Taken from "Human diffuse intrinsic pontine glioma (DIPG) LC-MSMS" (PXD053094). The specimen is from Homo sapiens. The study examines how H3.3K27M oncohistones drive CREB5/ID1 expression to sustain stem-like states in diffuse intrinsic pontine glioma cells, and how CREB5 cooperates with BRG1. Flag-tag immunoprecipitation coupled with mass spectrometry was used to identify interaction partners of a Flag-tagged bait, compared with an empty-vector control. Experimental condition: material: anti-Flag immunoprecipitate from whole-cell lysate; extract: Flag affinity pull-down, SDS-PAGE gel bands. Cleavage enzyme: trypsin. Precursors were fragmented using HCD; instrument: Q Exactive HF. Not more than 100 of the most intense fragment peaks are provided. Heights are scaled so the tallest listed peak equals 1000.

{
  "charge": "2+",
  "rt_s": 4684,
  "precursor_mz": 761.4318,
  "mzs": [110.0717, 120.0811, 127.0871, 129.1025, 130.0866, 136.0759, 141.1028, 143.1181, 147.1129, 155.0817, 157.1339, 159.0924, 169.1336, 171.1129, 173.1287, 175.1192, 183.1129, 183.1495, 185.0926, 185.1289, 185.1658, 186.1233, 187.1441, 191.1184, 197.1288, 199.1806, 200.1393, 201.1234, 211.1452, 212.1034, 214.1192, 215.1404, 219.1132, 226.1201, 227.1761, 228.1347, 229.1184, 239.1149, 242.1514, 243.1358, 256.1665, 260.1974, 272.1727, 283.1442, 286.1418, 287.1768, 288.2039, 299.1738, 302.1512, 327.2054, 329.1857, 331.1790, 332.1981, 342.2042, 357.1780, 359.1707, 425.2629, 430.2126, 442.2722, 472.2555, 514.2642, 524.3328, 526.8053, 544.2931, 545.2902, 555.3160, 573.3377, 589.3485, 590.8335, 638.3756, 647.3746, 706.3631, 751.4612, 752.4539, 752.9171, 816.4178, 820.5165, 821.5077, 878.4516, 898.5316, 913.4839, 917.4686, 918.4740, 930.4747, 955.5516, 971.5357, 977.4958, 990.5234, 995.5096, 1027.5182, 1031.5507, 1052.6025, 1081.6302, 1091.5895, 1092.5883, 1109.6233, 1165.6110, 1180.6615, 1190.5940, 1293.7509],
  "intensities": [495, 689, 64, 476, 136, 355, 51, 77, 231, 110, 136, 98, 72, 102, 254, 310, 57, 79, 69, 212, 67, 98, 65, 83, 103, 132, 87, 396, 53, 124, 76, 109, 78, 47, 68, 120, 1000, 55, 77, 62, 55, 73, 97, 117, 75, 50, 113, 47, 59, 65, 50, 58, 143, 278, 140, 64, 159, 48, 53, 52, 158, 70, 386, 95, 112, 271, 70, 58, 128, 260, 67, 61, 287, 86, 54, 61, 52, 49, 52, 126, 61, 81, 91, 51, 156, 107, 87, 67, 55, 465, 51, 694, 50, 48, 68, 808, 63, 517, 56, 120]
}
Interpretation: VEIAGPGFINVHLR (near certain)
Chemical formula: C70H112N20O18
Precursor error: +1.8 ppm
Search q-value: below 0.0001
Neutral mass: 1520.849 Da
Fragment assignments:
229.1184	b2
1109.6233	y10
1052.6025	y9
120.0811	immonium F
1180.6615	y11
110.0717	immonium H
201.1234	a2
526.8053	y9^2
175.1192	y1
751.4612	y6
342.2042	b3
555.3160	y10^2
638.3756	y5
185.1289	int IA
425.2629	y3
955.5516	y8
157.1339	int IA-CO
590.8335	y11^2
898.5316	y7
212.1034	int GPG
1293.7509	y12
228.1347	int IN
288.2039	y2
155.0817	int GP
215.1404	int EI-CO
186.1233	int NV-CO
200.1393	int IN-CO
242.1514	int IAG
214.1192	int NV
524.3328	y4
1092.5883	y10-NH3
647.3746	y12^2
327.2054	int INV
359.1707	int GPGF
127.0871	int GP-CO
243.1358	int EI
302.1512	int PGF
752.9171	p-NH3^2
226.1201	int AGP